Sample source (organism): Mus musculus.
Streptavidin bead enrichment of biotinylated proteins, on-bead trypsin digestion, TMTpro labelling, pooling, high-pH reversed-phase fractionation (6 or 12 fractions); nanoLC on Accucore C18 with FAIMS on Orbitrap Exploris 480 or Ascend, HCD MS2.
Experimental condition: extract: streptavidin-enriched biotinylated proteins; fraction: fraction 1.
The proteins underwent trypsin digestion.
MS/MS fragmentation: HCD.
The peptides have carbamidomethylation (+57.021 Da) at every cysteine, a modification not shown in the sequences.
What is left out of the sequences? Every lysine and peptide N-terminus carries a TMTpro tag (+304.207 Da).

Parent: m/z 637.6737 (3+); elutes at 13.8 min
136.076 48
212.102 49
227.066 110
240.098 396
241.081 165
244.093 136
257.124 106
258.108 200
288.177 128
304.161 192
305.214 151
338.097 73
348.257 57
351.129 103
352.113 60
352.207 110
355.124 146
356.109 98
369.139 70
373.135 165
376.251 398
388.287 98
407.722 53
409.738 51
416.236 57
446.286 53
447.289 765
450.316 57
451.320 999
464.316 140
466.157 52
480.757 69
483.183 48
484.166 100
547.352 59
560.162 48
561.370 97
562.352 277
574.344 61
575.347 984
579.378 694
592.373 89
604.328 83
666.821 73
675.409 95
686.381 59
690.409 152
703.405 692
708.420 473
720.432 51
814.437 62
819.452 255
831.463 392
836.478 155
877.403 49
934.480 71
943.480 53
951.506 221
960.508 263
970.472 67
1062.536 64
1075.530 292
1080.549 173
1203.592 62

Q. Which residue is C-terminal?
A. Residue: lysine (K).

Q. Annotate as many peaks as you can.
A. y1 +K (451.320), y2 +Q (579.378), y3 +E (708.420), y4 +Q (836.478), y5 +D (951.506), y6 +E (1080.549), b1 +A (376.251), b2 +A (447.289), b3 +Q (575.347), b4 +Q (703.405), b5 +Q (831.463), b6 +E (960.508), b7 +D (1075.530), b8 +Q (1203.592), y2-H2O (561.370), y2-NH3 (562.352), y3-H2O (690.409), y4-NH3 (819.452), y4-H2O 2+ (409.738), y5-NH3 (934.480), y6-H2O (1062.536), b4-NH3 (686.381), b5-NH3 (814.437), b6-NH3 (943.480), a1 (348.257), a3 (547.352), a4 (675.409), internal QE-H2O (240.098), internal DQ (244.093), internal QQ (257.124), internal QE (258.108), internal QED-H2O (355.124), internal QED (373.135), tag ion (305.214)

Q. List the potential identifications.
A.
* AAQQQEDQEQK 0.99

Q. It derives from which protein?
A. Immunoglobulin-binding protein 1 (Igbp1, Q61249), residues 297 to 307.